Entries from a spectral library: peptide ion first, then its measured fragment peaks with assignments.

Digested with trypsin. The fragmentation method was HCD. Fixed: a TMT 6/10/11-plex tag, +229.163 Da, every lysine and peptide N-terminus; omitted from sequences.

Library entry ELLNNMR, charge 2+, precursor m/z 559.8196
104.054 22 Imm-M
110.072 9
112.088 12 Imm-R-NH3
115.088 5
116.072 9
136.077 4
158.094 22 y1-NH3
168.078 8
173.131 4
174.071 7
175.120 57 y1
176.161 11
186.089 10
186.154 7
188.161 12
199.183 4
202.086 6
215.141 6
228.137 4 internal LN
229.095 8 internal NN
230.172 100 intact tag
243.138 4
248.182 18
281.164 5
282.147 6
289.134 12 y2-NH3
299.173 15
306.161 7 y2
315.261 5
331.220 26 a1
343.257 5
359.216 47 b1
376.279 35
387.253 4
403.180 9 y3-NH3
420.205 4 y3
444.307 11 a2
445.802 22
472.301 47 b2
505.322 19
517.222 9 y4-NH3
534.249 6 y4
551.306 8 parent-NH3++
557.391 7 a3
585.385 28 b3
604.392 15
647.340 6 y5
699.430 30 b4
705.439 20
760.419 21 y6
785.483 6 a5
813.473 23 b5
818.528 8
822.454 4
889.462 6
943.475 4
944.489 5
945.461 4
960.492 16
961.490 34
961.659 4
962.493 34
962.649 5
964.505 29
Reliability: 99%